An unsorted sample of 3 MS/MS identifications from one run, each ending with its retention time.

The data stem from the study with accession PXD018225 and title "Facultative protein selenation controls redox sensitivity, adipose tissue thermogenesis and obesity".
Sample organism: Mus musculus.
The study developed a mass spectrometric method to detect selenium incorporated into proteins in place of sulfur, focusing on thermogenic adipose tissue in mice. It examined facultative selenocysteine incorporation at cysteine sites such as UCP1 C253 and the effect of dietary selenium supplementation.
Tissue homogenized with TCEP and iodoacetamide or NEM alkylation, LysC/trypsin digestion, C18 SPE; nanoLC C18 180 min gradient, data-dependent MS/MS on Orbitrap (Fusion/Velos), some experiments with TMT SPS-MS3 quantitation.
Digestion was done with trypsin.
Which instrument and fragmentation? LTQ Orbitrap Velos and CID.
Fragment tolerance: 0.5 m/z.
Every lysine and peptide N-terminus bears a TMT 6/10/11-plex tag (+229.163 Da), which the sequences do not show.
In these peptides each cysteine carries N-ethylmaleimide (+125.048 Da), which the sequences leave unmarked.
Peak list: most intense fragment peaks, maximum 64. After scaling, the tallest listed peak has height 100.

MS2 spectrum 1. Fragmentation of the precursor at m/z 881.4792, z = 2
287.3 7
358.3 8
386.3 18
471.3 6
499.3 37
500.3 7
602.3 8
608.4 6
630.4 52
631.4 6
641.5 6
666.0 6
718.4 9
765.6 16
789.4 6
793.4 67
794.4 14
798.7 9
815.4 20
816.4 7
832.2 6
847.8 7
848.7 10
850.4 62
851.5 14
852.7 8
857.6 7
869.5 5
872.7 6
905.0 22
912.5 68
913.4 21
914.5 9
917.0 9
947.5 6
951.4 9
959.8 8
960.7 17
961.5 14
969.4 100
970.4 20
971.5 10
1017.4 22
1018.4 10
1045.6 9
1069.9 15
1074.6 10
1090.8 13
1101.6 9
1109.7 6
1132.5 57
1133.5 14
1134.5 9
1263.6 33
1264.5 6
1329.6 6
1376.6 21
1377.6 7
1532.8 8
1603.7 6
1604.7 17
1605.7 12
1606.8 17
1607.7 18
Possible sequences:
  GVLMYGPPGCGK, 0.99
What each peak is: 287.3 = b1, 386.3 = b2, 471.3 = a3, 499.3 = b3, 500.3 = b3 isotope, 602.3 = a4, 630.4 = b4, 631.4 = b4 isotope, 718.4 = y4, 793.4 = b5, 794.4 = b5 isotope, 815.4 = y5, 816.4 = y5 isotope, 850.4 = b6, 851.5 = b6 isotope, 912.5 = y6, 913.4 = y6 isotope, 947.5 = b7, 969.4 = y7, 970.4 = y7 isotope, 1101.6 = b9, 1132.5 = y8, 1133.5 = y8 isotope, 1263.6 = y9, 1264.5 = y9 isotope, 1329.6 = b10, 1376.6 = y10, 1377.6 = y10 isotope
RT: 59.2 min

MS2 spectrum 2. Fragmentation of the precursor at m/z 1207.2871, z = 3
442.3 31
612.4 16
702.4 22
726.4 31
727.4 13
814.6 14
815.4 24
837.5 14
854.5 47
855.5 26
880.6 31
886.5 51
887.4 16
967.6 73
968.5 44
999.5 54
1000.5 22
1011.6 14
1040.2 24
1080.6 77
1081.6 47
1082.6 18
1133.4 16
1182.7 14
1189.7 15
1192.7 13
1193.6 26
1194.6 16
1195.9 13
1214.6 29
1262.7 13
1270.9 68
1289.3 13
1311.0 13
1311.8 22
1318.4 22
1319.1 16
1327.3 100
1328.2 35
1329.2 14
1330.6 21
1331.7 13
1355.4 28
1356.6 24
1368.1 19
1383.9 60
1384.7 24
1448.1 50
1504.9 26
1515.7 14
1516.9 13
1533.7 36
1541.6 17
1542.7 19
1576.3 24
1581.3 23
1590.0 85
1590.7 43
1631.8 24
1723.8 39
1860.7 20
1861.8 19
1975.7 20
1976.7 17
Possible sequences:
  ETGANLAICQWGFDDEANHLLLQNGLPAVR, 0.99
What each peak is: 442.3 = y4, 612.4 = y6, 702.4 = b5, 726.4 = y7, 727.4 = y7 isotope, 815.4 = b6, 837.5 = y8-NH3, 854.5 = y8, 855.5 = y8 isotope, 880.6 = y16++, 886.5 = b7, 887.4 = b7 isotope, 967.6 = y9, 968.5 = y9 isotope, 999.5 = b8, 1000.5 = b8 isotope, 1011.6 = y18++, 1040.2 = y19++, 1080.6 = y10, 1081.6 = y10 isotope, 1133.4 = y20++, 1193.6 = y11, 1194.6 = y11 isotope, 1270.9 = b20++, 1311.0 = y22++, 1327.3 = b21++, 1368.1 = y23++, 1383.9 = b22++, 1448.1 = b23++, 1504.9 = b24++, 1516.9 = y26++, 1533.7 = b25++, 1541.6 = b11, 1542.7 = b11 isotope, 1590.0 = b26++, 1723.8 = b29++, 1860.7 = b14, 1861.8 = b14 isotope
RT: 132.8 min

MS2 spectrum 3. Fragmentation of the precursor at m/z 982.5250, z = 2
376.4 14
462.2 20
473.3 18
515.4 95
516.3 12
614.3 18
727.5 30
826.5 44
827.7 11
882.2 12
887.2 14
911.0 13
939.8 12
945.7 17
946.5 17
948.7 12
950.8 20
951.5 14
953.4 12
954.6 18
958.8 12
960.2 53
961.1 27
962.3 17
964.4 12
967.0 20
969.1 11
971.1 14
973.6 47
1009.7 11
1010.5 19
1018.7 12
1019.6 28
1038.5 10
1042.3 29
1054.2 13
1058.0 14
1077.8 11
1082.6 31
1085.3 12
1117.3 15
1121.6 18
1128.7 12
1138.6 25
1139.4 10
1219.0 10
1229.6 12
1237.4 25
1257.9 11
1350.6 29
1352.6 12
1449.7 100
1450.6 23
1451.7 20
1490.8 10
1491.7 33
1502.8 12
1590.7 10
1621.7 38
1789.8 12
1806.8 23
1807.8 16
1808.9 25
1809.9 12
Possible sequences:
  IGDVLVQQFSGETGER, 0.99
What each peak is: 462.2 = y4, 515.4 = b3, 516.3 = b3 isotope, 614.3 = b4, 727.5 = b5, 826.5 = b6, 954.6 = b7, 973.6 = p-H2O++, 1010.5 = y9, 1082.6 = b8, 1138.6 = y10, 1139.4 = y10 isotope, 1229.6 = b9, 1237.4 = y11, 1350.6 = y12, 1449.7 = y13, 1450.6 = y13 isotope, 1502.8 = b12, 1621.7 = y15, 1789.8 = b15
RT: 72.7 min